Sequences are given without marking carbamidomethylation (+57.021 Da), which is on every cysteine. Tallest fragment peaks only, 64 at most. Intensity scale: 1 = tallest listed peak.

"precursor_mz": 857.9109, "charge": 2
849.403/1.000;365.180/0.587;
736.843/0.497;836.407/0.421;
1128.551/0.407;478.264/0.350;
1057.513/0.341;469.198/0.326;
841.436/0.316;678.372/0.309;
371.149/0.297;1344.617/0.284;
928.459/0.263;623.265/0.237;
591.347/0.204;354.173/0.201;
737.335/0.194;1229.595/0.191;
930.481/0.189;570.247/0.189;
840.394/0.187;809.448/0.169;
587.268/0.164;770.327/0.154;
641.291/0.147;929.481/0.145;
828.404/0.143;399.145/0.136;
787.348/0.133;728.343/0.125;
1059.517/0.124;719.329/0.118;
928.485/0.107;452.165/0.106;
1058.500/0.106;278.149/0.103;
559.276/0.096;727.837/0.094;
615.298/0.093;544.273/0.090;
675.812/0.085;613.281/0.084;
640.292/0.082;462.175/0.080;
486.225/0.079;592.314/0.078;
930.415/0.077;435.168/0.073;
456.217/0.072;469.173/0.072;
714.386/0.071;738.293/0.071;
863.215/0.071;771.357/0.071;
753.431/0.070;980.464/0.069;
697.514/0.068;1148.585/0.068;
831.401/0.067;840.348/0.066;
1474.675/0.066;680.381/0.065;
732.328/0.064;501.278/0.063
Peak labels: [(278.149, "y(2)"), (365.180, "y(3)"), (478.264, "y(4)"), (591.347, "y(5)"), (678.372, "y(6)"), (841.436, "y(7)"), (928.459, "y(8)"), (1057.513, "y(9)"), (1128.551, "y(10)"), (1229.595, "y(11)"), (615.298, "y(11)²⁺"), (1344.617, "y(12)"), (736.843, "y(13)²⁺"), (486.225, "b(4)"), (587.268, "b(5)"), (787.348, "b(7)"), (719.329, "b(13)²⁺"), (727.837, "y(13)-H2O²⁺"), (354.173, "b(3)-NH3"), (469.198, "b(4)-NH3"), (570.247, "b(5)-NH3"), (640.292, "b(6)-H2O"), (641.291, "b(6)-NH3"), (770.327, "b(7)-NH3"), (559.276, "a(5)"), (849.403, "precursor-NH3²⁺"), (728.343, "y(13)-H2O²⁺ M+1")]
Possible sequences:
1. K[+43.0058]AQDTAESYSLISMK [60%]
2. [+43.0058]-KAQDTAESYSLISMK [30%]
Localization is not certain.
Precursor neutral mass: 1713.807 Da

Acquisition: Recorded for this sample: organism: Macaca fascicularis; material: sperm. The sample was digested using trypsin. Acquisition instrument: timsTOF Pro.